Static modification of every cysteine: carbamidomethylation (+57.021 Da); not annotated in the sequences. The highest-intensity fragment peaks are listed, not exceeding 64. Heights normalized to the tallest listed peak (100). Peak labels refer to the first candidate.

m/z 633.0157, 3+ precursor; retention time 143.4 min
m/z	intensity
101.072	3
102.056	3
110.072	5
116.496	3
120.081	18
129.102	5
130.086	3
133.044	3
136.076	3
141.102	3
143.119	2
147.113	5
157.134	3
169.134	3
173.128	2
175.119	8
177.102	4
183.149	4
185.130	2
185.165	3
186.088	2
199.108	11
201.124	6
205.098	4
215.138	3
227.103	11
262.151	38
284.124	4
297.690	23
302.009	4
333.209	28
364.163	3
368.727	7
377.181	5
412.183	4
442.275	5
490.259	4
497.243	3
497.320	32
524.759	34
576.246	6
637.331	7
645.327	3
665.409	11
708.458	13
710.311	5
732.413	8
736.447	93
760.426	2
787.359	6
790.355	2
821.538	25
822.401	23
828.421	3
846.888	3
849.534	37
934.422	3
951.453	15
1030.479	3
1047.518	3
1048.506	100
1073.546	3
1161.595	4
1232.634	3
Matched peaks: 1048.51 = y(9), 736.45 = b(7), 262.15 = y(2), 849.53 = b(8), 524.76 = y(9)++, 497.32 = b(4), 333.21 = b(6)++, 821.54 = a(8), 297.69 = b(5)++, 120.08 = F immonium, 951.45 = y(8), 227.10 = int(PE), 665.41 = b(6), 199.11 = int(PE-CO), 175.12 = y(1), 637.33 = y(5), 368.73 = b(7)++, 377.18 = y(3), 412.18 = int(PEGQ), 284.12 = int(PEG), 1161.60 = y(10), 490.26 = y(4), 157.13 = int(AI-CO), 1232.63 = y(11), 101.07 = Q immonium, 102.06 = E immonium, 934.42 = y(8)-NH3, 186.09 = int(GQ), 185.13 = int(AI)
Possible identities:
  RILNPAAIPEGQFIDSR, 0.99
Elemental formula: C84H137N25O25
Theoretical neutral mass: 1896.0217 Da
Error: +1.9 ppm
Protein match: Myosin-7 (MYH7, P12883)
Residues: 723-739
Taxon: Homo sapiens
Observed mass: 1896.025 Da
Cleavage: one end was not made by the enzyme
Order not shown by the fragments: R1-N4, E10-Q12

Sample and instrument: Organism: Homo sapiens. Left ventricular myocardial biopsies from patients with aortic valve stenosis, mitral valve regurgitation and healthy donor hearts were profiled by label-free proteomics to find disease- and sex-specific protein changes. Individual samples were measured on an Orbitrap Fusion, and a pooled reference peptide mix from all groups was measured on a Q Exactive HF-X. Recorded for this sample: run type: pooled QC; method: Q Exactive HF-X, label-free data-dependent acquisition, unfractionated. The proteins underwent trypsin digestion. Frag. method: HCD.